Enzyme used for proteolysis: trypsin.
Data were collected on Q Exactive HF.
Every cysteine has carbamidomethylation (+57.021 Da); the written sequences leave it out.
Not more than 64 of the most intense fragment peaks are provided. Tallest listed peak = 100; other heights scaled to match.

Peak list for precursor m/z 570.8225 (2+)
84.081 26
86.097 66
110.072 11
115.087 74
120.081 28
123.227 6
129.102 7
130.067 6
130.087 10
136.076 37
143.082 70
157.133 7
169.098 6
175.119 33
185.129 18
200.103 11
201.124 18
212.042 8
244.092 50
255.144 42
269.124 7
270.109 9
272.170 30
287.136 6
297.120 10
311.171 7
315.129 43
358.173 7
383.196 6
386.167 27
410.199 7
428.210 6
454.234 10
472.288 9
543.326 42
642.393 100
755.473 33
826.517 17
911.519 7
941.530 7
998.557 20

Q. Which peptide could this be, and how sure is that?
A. AAGDAIVATVPR, 99%

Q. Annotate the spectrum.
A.
- 175.119: y1
- 272.170: y2
- 472.288: y4
- 543.326: y5
- 642.393: y6
- 755.473: y7
- 826.517: y8
- 998.557: y10
- 143.082: b2
- 200.103: b3
- 315.129: b4
- 386.167: b5
- 255.144: y2-17
- 297.120: b4-18
- 115.087: a2
- 287.136: a4
- 358.173: a5
- 157.133: internal AI-28
- 185.129: internal AI
- 201.124: internal TV
- 244.092: internal AGD
- 86.097: immonium L/I

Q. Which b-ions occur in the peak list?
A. b2, b3, b4 and b5.

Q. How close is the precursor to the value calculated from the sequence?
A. theoretical_mz=570.8222; error=+0.5 ppm.

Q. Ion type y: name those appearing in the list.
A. y1, y2, y4, y5, y6, y7, y8 and y10.